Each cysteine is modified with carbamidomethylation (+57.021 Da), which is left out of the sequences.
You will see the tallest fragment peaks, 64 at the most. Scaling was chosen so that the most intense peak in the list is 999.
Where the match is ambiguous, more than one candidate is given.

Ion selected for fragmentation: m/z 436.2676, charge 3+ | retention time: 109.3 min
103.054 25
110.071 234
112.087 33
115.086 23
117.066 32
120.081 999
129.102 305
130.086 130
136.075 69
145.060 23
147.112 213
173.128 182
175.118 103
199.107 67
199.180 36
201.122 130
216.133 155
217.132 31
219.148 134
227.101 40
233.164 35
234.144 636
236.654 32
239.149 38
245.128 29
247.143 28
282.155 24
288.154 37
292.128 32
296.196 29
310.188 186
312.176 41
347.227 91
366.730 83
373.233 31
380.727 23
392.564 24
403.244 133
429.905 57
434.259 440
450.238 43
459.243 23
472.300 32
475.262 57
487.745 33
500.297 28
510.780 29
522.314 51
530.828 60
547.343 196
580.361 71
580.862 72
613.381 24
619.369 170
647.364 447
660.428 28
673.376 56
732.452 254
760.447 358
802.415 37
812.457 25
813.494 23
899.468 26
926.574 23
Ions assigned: 147.112 y1, 234.144 y2, 347.227 y3, 434.259 y4, 547.343 y5, 660.428 y6, 530.828 y9++, 580.361 y10++, 247.143 b2, 403.244 b3, 500.297 b4, 647.364 b5, 760.447 b6, 380.727 b6++, 129.102 y1-H2O, 130.086 y1-NH3, 216.133 y2-H2O, 522.314 y9-NH3++, 219.148 a2, 472.300 a4, 619.369 a5, 732.452 a6, 173.128 int(IS-CO), 201.122 int(IS), 217.132 int(PF-CO), 245.128 int(PF), 288.154 int(SIS), 112.087 immonium R-NH3, 120.081 immonium F, 580.862 y10++ 13C
Ranking:
- FVRPFLISISK, probability 99%
Mods: none | Calculated monoisotopic mass: 1305.7809 Da | Matched intensity: 77% | Bond coverage: 10 of 10 | Protein: Proteasome 26S subunit, non-ATPase 11b (PSMD11, A0A671XNT5) | Protein's organism: Sparus aurata | Observed mass: 1305.781 Da

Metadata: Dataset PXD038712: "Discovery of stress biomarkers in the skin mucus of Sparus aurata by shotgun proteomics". Material from Sparus aurata was analysed. Recorded for this sample: material: skin mucus; treatment: hypoxia. Proteins were cut into peptides with trypsin. Measured on Q Exactive.